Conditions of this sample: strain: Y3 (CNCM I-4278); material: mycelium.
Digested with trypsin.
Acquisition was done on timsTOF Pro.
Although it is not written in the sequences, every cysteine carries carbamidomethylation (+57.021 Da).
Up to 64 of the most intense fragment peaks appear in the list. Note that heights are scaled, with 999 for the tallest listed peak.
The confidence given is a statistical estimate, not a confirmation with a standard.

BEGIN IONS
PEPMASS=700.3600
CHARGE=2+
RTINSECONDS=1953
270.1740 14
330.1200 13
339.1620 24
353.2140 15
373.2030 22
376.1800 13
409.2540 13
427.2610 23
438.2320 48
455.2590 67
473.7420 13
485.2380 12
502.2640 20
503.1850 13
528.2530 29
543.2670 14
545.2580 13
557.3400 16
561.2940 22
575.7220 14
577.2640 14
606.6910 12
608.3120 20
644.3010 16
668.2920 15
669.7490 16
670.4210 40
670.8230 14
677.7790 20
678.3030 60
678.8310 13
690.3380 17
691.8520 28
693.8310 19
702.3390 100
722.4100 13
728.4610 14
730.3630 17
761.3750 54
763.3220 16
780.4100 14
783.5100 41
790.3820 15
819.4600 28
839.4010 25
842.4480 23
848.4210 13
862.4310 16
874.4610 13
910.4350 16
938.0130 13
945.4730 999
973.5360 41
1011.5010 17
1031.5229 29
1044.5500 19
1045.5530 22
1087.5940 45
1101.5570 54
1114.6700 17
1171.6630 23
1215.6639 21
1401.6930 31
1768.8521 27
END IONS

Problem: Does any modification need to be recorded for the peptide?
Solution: No modifications to list.

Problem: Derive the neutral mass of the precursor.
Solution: 1398.705 Da, from (m/z − 1.00728) × 2.

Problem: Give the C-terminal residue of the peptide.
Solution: Arginine, i.e. R.

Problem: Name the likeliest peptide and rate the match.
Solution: GQLGVPGLTWESR - 99%

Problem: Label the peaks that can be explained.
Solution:
y4	577.2640
y5	678.3030
y7	848.4210
y8	945.4730
y9	1044.5500
y10	1101.5570
b5	455.2590
b8	722.4100
b4-NH3	339.1620
b5-NH3	438.2320
a5	427.2610
p-NH3(2+)	691.8520
y9 isotope	1045.5530